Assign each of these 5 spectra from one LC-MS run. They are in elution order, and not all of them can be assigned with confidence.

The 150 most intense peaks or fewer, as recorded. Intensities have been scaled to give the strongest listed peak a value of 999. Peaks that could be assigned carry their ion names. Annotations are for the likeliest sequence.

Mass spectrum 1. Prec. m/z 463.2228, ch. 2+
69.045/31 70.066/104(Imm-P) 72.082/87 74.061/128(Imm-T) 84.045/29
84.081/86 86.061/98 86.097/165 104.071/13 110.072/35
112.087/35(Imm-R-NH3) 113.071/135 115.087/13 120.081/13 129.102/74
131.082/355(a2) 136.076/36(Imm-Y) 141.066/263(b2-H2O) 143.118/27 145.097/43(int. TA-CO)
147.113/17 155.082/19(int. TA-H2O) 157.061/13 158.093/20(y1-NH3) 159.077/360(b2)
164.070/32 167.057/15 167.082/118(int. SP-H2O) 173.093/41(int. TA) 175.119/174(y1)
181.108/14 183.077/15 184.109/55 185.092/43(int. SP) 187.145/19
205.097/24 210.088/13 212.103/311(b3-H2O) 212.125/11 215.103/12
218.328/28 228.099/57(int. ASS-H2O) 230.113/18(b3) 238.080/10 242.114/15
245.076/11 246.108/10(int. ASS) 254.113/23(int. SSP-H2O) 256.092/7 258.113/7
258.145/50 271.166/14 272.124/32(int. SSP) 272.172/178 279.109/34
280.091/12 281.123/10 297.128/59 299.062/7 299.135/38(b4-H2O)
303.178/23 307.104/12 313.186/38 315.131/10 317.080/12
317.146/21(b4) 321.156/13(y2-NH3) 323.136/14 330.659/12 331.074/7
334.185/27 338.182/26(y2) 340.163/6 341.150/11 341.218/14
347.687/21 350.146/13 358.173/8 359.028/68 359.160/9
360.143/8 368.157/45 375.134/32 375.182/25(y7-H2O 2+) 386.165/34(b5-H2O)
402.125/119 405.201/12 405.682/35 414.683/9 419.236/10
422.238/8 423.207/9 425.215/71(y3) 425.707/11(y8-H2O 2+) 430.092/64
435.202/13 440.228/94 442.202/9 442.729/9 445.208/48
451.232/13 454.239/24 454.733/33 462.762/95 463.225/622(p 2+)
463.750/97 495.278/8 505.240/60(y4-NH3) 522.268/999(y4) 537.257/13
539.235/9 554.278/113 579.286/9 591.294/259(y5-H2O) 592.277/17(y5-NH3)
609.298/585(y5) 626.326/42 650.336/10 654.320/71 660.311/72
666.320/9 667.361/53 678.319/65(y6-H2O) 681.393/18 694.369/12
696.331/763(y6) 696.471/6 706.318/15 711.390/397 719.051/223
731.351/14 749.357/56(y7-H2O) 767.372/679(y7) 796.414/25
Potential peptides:
1. GTASSPSYR - firm

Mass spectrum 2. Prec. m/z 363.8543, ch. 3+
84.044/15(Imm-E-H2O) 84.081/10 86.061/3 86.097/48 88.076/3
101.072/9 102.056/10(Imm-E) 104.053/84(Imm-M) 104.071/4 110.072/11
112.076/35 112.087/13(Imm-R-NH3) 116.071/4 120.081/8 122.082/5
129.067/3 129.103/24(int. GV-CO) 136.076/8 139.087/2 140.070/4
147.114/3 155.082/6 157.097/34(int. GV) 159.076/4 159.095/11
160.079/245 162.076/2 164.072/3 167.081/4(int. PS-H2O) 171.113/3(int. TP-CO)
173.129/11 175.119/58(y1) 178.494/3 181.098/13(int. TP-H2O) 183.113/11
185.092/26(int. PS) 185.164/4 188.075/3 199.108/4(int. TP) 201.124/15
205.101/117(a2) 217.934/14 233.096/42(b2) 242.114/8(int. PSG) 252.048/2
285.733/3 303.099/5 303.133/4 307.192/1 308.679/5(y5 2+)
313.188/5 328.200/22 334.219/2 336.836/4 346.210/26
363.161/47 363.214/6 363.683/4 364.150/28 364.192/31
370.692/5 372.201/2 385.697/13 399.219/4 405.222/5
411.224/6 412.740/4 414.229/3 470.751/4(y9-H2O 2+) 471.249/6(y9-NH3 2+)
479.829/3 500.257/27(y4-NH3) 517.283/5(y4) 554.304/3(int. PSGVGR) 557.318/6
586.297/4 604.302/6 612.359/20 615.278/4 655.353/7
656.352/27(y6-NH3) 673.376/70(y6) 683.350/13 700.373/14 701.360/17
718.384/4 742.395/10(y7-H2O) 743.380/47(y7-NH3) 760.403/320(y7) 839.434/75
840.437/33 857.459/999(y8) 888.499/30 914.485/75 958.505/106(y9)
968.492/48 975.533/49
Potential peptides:
1. MTPSGVGRER - firm

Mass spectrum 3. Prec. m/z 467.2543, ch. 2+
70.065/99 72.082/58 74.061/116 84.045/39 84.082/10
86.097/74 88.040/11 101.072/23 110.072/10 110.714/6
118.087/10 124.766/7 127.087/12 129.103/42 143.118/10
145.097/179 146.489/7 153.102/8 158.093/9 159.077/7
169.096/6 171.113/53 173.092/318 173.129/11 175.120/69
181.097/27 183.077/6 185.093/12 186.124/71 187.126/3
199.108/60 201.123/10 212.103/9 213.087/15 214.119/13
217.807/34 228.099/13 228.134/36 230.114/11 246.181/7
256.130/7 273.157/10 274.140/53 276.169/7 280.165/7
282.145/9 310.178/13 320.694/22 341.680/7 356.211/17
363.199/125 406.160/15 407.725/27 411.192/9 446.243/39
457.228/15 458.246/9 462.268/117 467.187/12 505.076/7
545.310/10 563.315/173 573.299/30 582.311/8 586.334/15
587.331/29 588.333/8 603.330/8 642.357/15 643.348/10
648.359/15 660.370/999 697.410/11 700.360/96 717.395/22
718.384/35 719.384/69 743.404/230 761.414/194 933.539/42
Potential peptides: no reliable match

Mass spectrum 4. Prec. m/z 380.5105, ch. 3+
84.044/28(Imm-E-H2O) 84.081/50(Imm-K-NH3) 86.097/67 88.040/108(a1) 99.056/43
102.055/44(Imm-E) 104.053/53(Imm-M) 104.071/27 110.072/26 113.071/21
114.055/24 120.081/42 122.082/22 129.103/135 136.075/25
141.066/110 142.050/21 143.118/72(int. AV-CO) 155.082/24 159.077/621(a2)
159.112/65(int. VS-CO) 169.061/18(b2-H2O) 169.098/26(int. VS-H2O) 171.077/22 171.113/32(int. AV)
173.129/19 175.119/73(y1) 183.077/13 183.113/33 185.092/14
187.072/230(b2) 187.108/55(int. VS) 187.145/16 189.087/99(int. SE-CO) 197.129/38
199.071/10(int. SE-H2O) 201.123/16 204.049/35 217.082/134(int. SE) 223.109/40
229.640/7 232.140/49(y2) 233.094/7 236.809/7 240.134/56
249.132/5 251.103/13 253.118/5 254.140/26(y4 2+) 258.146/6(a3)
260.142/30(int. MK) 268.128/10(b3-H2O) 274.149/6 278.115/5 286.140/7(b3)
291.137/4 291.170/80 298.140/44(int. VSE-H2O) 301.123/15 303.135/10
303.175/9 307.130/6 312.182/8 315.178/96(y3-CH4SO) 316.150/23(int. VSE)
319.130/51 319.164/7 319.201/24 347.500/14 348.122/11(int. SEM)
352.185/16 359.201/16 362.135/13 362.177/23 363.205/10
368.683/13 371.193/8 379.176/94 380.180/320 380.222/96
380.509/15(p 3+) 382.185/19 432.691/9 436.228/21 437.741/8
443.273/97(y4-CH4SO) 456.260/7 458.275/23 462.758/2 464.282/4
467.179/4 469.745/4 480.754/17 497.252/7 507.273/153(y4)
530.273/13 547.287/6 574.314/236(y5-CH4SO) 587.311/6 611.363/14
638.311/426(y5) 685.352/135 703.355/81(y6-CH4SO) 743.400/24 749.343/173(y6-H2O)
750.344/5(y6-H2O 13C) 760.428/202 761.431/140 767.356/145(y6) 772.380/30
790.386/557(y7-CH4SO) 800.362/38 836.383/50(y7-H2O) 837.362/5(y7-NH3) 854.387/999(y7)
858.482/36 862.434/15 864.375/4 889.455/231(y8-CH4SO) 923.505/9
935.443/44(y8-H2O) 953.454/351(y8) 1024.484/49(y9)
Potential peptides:
1. DAVSEMKM[Oxidation]GR - firm

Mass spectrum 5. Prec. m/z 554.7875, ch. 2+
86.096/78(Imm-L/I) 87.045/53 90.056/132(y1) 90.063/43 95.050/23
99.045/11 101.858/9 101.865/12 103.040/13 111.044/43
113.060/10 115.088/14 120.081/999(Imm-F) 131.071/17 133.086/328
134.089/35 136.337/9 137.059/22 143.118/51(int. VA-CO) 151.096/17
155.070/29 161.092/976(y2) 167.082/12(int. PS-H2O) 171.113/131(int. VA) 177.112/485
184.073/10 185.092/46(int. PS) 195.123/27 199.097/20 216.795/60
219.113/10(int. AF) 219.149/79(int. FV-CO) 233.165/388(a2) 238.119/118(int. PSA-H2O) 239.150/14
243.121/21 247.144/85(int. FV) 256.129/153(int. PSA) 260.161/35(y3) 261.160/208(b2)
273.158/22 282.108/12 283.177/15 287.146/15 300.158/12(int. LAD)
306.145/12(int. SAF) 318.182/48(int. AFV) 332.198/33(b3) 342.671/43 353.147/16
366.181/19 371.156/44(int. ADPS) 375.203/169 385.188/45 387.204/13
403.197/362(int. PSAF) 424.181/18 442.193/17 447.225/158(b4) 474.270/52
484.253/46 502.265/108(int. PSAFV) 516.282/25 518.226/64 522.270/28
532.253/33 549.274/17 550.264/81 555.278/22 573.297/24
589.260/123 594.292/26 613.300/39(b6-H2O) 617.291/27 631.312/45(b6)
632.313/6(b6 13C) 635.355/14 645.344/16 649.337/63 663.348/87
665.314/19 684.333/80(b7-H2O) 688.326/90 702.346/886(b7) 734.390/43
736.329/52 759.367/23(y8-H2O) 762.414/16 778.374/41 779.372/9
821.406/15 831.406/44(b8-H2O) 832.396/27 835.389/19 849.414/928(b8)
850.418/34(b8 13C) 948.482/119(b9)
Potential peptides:
1. FLADPSAFVAA - good

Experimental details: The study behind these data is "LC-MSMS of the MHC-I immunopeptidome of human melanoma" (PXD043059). Organism(s): Homo sapiens. Experimental condition: extract: MHC class I immunoprecipitated peptides. Enzyme field: none; sample not digested. Spectra from orbitrap.